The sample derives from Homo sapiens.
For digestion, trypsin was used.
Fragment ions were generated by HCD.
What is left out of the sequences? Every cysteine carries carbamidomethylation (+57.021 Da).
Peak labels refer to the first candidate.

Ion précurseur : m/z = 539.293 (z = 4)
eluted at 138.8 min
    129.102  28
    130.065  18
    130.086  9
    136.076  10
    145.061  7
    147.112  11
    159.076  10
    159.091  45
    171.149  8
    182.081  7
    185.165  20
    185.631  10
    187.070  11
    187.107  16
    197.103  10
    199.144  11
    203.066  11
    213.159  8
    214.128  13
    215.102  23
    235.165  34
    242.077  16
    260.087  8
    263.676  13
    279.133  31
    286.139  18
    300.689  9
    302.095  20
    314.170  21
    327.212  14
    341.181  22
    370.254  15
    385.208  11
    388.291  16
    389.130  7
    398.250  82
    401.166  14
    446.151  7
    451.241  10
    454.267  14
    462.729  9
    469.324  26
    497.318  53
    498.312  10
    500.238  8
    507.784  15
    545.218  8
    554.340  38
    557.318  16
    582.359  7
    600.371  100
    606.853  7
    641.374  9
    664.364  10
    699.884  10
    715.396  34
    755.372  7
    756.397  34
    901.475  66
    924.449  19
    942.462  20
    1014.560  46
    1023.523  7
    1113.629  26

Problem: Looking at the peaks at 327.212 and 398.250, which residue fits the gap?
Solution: Here the gap is 71.038, a match for alanine (A) with its residue mass of 71.037.

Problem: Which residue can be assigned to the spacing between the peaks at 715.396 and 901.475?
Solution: A gap of 186.079 fits tryptophan (W), residue mass 186.079.

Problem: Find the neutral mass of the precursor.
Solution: From (m/z − 1.00728) × 4 we get 2153.143 Da.

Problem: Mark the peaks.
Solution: 147.112 y1 +K | 388.291 y3 +KL | 600.371 y5 +PD | 300.689 y5++ | 715.396 y6 +D | 901.475 y7 +W | 451.241 y7++ | 1014.560 y8 +I | 507.784 y8++ | 1113.629 y9 +V | 557.318 y9++ | 606.853 y10++ +V | 664.364 y11++ +D | 699.884 y12++ +A | 214.128 b2 +GR | 327.212 b3 +I | 398.250 b4 +A | 497.318 b5 +V | 554.340 b6 +G | 641.374 b7 +S | 756.397 b8 +D | 942.462 b10 +AD | 129.102 y1-H2O | 130.086 y1-NH3 | 582.359 y5-H2O | 197.103 b2-NH3 | 924.449 b10-H2O | 462.729 b10-H2O++ | 1023.523 b11-H2O | 370.254 a4 | 469.324 a5 | 145.061 internal GS | 159.076 internal DA-CO | 171.149 internal VV-CO | 185.165 internal VI-CO | 187.070 internal DA | 187.107 internal DV-CO | 199.144 internal VV | 203.066 internal SD | 213.159 internal VI | 215.102 internal DV | 242.077 internal GSD-H2O | 260.087 internal GSD | 286.139 internal ADV | 302.095 internal DAD | 314.170 internal DVV | 341.181 internal PDK | 385.208 internal ADVV | 389.130 internal SDAD | 401.166 internal DADV | 454.267 internal PDKL | 159.091 immonium W

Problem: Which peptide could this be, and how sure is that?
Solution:
1. GRIAVGSDADVVIWDPDKLK, 99%

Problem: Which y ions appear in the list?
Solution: y1, y3, y5, y6, y7, y8, y9, y10, y11 and y12.